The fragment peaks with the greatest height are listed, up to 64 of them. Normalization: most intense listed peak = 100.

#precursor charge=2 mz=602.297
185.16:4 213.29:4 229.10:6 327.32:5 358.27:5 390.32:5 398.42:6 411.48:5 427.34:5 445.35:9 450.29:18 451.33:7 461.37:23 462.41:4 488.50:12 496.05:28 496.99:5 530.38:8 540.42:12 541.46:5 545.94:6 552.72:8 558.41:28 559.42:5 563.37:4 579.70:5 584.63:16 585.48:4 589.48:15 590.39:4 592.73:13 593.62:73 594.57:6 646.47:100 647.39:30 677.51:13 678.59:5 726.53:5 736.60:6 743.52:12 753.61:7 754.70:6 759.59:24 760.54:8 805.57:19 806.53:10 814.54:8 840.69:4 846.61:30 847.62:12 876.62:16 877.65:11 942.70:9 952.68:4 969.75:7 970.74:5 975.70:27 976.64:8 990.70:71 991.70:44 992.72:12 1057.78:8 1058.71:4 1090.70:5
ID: LDESLGQAQDK
Posterior probability: 99%
Modified residues: none
Chemical formula: C49H82N14O21
From protein: Uncharacterized protein (SELMODRAFT_445928, D8SMD2)
Species: Selaginella moellendorffii
Precursor neutral mass: 1202.579 Da
Order not shown by the fragments: none
Matched peaks:
* 358.27 = b3
* 390.32 = y3
* 427.34 = b4-18
* 445.35 = b4
* 461.37 = y4
* 462.41 = y4 M+1
* 488.50 = y9^2+
* 540.42 = b5-18
* 541.46 = b5-18 M+1
* 545.94 = y10^2+
* 558.41 = b5
* 559.42 = b5 M+1
* 589.48 = y5
* 590.39 = y5 M+1
* 593.62 = precursor-18^2+
* 646.47 = y6
* 647.39 = y6 M+1
* 726.53 = b7-17
* 743.52 = b7
* 759.59 = y7
* 760.54 = y7 M+1
* 814.54 = b8
* 846.61 = y8
* 847.62 = y8 M+1
* 942.70 = b9
* 975.70 = y9
* 976.64 = y9 M+1
* 1057.78 = b10
* 1058.71 = b10 M+1
* 1090.70 = y10

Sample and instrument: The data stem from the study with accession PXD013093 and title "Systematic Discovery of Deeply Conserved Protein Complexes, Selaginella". Sample from Selaginella moellendorffii. Peptides were produced with trypsin as the protease. The experiment used Orbitrap Fusion Lumos as its mass spectrometer. Expect fragment mass errors of up to 0.5 m/z.